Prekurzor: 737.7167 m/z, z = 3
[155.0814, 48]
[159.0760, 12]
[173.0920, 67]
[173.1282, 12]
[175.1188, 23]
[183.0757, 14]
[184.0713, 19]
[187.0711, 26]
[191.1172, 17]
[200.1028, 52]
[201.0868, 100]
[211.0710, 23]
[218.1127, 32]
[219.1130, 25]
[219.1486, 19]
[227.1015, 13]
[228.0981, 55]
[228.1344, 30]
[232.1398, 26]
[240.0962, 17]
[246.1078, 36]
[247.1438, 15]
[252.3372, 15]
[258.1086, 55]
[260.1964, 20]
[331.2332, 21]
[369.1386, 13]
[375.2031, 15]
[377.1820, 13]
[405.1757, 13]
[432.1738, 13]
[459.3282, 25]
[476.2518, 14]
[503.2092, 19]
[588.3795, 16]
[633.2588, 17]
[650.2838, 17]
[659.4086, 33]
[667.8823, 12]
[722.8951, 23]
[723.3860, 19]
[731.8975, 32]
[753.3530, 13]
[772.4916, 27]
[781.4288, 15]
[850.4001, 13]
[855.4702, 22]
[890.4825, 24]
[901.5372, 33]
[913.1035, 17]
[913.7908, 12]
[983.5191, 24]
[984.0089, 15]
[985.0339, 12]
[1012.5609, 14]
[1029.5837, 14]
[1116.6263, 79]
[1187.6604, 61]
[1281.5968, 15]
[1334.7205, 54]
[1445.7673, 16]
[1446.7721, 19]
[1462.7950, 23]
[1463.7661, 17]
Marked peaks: y2 260.20, y3 331.23, y4 459.33, y6 659.41, y7 772.49, y8 901.54, y9 1029.58, y10 1116.63, y11 1187.66, y12 1334.72, y13 1462.80, y13++ 731.90, y14++ 781.43, y16++ 890.48, y18++ 983.52, b2 246.11, b4 432.17, b5 503.21, b6 650.28, y9-NH3 1012.56, y13-NH3 1445.77, y13-H2O++ 722.90, y13-NH3++ 723.39, b2-H2O 228.10, a2 218.11, internal-TG 159.08, internal-EA-CO 173.09, internal-EA-H2O 183.08, internal-GE 187.07, internal-AF-CO 191.12, internal-EA 201.09, internal-AF 219.11, internal-FV-CO 219.15, internal-VQ 228.13, internal-QE-H2O 240.10, internal-FV 247.14, internal-QE 258.11, internal-FVQ 375.20, internal-GEAF 405.18, y13-NH3 isotope 1446.77
ID: [Carbamidomethyl]-STGEAFVQFASQEIAEKALK, low; or STGE[Carbamidomethyl]AFVQFASQEIAEKALK, very low

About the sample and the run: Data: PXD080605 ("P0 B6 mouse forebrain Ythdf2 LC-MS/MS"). Organism: Mus musculus. The protease used was trypsin. Data were collected with HCD fragmentation on Q Exactive Plus.